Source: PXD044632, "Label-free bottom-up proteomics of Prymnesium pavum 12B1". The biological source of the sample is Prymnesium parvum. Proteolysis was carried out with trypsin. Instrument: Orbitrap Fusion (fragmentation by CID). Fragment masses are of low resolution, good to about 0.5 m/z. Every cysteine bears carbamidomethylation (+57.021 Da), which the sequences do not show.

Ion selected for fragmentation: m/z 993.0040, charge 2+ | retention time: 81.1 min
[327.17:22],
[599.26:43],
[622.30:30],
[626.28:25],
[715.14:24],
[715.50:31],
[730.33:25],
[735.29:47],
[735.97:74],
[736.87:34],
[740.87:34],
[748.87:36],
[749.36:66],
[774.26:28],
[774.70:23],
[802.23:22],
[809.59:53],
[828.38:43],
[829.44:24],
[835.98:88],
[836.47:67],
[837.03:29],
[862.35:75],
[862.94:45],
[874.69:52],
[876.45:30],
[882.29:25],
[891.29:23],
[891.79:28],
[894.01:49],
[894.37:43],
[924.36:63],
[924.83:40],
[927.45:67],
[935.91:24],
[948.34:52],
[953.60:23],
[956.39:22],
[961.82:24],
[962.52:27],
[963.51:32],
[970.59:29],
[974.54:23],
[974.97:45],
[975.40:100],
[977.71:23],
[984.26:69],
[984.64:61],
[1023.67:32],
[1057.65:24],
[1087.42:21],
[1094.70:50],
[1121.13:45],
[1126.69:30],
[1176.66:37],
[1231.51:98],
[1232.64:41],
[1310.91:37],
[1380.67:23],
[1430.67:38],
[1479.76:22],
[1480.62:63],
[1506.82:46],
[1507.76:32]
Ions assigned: y7 = 809.59 | y8 +D = 924.36 | y9 +V = 1023.67 | y10 +A = 1094.70 | y11 +H = 1231.51 | y14 +GAA = 1430.67 | y17++ +LQD = 894.01 | b9 = 891.29 | b10 +A = 962.52 | b12 +VD = 1176.66 | b15 +SSE = 1479.76 | parent-H2O++ = 984.26 | y11 13C = 1232.64
Match: VVLQDGAAHAVDSSELAFR - confident, 99%
Formula: C86H137N25O29; Calculated mass: 1984.0014 Da; Precursor mass error: -4.0 ppm; Matched intensity: 23%; Bonds covered: 8 of 18; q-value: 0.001; Order not fixed by the main ion series: L3-D5, G6-A8, S13-E15, L16-R19